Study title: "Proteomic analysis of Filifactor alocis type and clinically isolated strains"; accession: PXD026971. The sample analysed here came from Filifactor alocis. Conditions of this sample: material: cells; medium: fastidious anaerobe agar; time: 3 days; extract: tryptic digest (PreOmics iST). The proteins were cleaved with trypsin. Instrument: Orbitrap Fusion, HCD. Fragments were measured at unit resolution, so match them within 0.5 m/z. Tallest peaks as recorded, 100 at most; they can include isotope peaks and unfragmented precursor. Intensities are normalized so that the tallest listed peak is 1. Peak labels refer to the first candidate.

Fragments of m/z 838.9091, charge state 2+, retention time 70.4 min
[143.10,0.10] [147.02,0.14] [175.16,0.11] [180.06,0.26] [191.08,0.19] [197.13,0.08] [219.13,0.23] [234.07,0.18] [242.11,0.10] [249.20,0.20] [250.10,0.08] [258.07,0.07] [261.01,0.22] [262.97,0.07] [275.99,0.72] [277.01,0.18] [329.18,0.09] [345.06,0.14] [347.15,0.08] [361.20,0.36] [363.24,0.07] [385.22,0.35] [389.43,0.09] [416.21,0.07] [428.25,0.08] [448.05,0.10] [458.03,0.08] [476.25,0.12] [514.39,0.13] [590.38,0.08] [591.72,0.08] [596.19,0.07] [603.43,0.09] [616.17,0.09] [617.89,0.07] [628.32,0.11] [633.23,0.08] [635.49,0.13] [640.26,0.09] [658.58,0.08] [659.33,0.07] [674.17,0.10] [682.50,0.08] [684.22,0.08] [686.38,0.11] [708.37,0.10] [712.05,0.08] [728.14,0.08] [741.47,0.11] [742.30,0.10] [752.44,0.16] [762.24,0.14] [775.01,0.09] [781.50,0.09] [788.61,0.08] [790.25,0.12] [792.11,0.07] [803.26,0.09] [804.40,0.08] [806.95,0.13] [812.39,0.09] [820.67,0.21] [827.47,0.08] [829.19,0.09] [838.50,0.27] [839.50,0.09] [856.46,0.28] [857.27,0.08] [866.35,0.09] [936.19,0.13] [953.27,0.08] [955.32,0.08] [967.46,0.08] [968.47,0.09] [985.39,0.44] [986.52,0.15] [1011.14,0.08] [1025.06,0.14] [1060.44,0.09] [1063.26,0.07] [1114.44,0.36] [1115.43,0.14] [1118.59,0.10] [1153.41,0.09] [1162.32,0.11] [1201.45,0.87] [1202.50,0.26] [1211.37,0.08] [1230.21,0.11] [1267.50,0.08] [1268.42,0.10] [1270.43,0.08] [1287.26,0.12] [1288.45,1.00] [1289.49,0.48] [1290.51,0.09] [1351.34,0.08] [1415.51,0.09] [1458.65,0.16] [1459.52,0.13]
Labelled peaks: 175.16 = y1 +R, 385.22 = y3 +PL, 514.39 = y4 +E, 628.32 = y5 +N, 741.47 = y6 +L, 856.46 = y7 +D, 985.39 = y8 +E, 1114.44 = y9 +E, 1201.45 = y10 +S, 1288.45 = y11 +S, 1458.65 = y13 +GL, 219.13 = b2 +FA, 275.99 = b3 +G, 476.25 = b5 +LS, 936.19 = b9, 967.46 = y8-H2O, 258.07 = b3-H2O, 458.03 = b5-H2O, 674.17 = b7-H2O, 803.26 = b8-H2O, 191.08 = a2, 361.20 = a4, 448.05 = a5, 857.27 = y7+i, 986.52 = y8+i, 1115.43 = y9+i, 1202.50 = y10+i, 1289.49 = y11+i, 1459.52 = y13+i
Peptide matches:
  FAGLSSEEDLNEPLR 99%
Modifications: none | Chemical formula: C72H113N19O27 | Calculated monoisotopic mass: 1675.8053 Da | Error: -1.0 ppm | Share of listed intensity explained: 50% | Backbone bonds with an ion: 12 of 14 | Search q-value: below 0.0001 | Measured neutral mass: 1675.804 Da